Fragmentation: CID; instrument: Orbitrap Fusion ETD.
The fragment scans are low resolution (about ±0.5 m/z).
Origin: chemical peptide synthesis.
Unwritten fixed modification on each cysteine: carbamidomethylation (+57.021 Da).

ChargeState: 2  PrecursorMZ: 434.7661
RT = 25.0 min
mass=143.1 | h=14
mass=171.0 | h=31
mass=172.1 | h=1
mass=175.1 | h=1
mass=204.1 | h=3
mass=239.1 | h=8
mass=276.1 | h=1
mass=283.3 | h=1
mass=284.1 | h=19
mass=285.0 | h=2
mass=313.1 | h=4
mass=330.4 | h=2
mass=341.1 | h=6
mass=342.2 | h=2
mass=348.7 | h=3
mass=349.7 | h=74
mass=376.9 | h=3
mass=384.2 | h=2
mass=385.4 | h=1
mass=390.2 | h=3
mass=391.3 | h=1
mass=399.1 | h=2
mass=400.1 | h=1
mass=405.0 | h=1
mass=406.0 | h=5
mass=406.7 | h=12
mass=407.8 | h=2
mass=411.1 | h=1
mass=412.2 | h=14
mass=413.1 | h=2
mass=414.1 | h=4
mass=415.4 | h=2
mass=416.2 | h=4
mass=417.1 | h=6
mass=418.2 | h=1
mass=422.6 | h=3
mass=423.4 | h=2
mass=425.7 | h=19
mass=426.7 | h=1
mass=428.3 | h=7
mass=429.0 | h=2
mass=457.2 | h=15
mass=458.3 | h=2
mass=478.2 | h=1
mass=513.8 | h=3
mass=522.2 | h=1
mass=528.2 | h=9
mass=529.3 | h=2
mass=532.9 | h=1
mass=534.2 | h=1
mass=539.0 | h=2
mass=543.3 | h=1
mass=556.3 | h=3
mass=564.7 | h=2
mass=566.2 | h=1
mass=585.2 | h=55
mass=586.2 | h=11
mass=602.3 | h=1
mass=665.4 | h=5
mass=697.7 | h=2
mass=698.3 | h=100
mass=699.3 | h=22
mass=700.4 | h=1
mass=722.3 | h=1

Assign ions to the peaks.
143.1,a2
171.0,b2
204.1,y2
284.1,b3
313.1,a4
341.1,b4
349.7,y8^2+
399.1,y9^2+
412.2,b5
413.1,b5 isotope
425.7,precursor-H2O^2+
457.2,y5
458.3,y5 isotope
528.2,y6
529.3,y6 isotope
585.2,y7
586.2,y7 isotope
665.4,b8
698.3,y8
699.3,y8 isotope

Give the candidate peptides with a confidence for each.
AVLGAPGVGK
Chance of being right: 99%
Other contenders: nothing close

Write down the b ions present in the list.
b2, b3, b4, b5 and b8.